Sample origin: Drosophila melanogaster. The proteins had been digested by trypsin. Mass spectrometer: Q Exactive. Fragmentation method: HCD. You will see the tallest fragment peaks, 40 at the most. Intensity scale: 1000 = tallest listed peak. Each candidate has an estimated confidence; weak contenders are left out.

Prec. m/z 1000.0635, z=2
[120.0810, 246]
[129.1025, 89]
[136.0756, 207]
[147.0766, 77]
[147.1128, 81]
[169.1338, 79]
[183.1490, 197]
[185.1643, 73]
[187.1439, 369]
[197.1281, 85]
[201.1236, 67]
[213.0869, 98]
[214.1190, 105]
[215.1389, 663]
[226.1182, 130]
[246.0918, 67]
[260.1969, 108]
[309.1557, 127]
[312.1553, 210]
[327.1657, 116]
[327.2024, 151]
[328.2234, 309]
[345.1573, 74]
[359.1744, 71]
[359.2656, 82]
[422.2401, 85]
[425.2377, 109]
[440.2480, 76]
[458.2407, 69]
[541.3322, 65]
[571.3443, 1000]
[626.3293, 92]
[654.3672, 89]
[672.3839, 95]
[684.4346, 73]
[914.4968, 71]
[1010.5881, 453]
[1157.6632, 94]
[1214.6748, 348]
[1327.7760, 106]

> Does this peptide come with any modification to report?
The answer is no.

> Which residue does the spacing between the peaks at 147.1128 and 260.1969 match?
A gap of 113.0841 fits leucine or isoleucine (L/I), residue mass 113.0841.

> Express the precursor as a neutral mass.
1998.112 Da. Working: subtract the proton mass 1.00728 from the m/z, then multiply by 2.

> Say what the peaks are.
147.1128 -> y(1) | 260.1969 -> y(2) | 359.2656 -> y(3) | 571.3443 -> y(5) | 684.4346 -> y(6) | 1010.5881 -> y(9) | 1157.6632 -> y(10) | 1327.7760 -> y(12) | 215.1389 -> b(2) | 328.2234 -> b(3) | 541.3322 -> b(5) | 672.3839 -> b(6) | 1214.6748 -> b(11) | 129.1025 -> y(1)-H2O | 197.1281 -> b(2)-H2O | 654.3672 -> b(6)-H2O | 187.1439 -> a(2) | 213.0869 -> int PD | 214.1190 -> int VN | 226.1182 -> int PQ | 246.0918 -> int NM | 309.1557 -> int PQT-H2O | 312.1553 -> int PDV | 327.1657 -> int PQT | 327.2024 -> int IVN | 345.1573 -> int VNM | 359.1744 -> int NMI | 425.2377 -> int IPDV | 440.2480 -> int PQTI | 458.2407 -> int IVNM | 120.0810 -> imm(F)

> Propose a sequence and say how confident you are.
1. TIIVNMIGFPQTIPDVLK [90%]

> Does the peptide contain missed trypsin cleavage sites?
Zero missed sites.

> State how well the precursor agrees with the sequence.
The deviation from the calculated m/z of 1000.0685 is -5.0 ppm.

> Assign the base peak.
m/z 571.3443 is due to y(5), that is, the last 5 residues (PDVLK), charge 1+.

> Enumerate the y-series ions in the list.
y1, y2, y3, y5, y6, y9, y10 and y12.